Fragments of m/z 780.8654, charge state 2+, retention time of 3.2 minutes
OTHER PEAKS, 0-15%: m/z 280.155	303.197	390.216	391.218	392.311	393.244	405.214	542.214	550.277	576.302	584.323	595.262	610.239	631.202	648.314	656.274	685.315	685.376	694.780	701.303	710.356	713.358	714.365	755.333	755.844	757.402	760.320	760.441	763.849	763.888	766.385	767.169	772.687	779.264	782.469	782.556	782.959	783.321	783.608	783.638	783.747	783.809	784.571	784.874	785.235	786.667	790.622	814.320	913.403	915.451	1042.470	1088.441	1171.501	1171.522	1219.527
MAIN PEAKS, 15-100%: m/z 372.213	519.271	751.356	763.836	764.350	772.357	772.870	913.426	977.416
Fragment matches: y3 +SQR (390.216), y8 (977.416), y10 +LE (1219.527), b4 (584.323), b5 +E (713.358), b7 +AE (913.426), b8 +E (1042.470), b9 +E (1171.522), y6-NH3 (760.320), y9-H2O (1088.441), b6-H2O (766.385), p-NH3++ (772.357)
Best hit: [Carbamidomethyl]-RQLEEAEEESQR
Est. probability: 30%
Competing matches: RQLE[Carbamidomethyl]EAEEESQR (prob. 10%)
Localization is not certain.
Observed mass: 1559.716 Da

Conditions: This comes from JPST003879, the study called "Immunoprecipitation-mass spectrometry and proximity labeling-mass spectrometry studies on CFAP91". Species of origin: Mus musculus. Recorded for this sample: method: nanoLC-MS/MS, timsTOF Pro. For digestion, trypsin was used.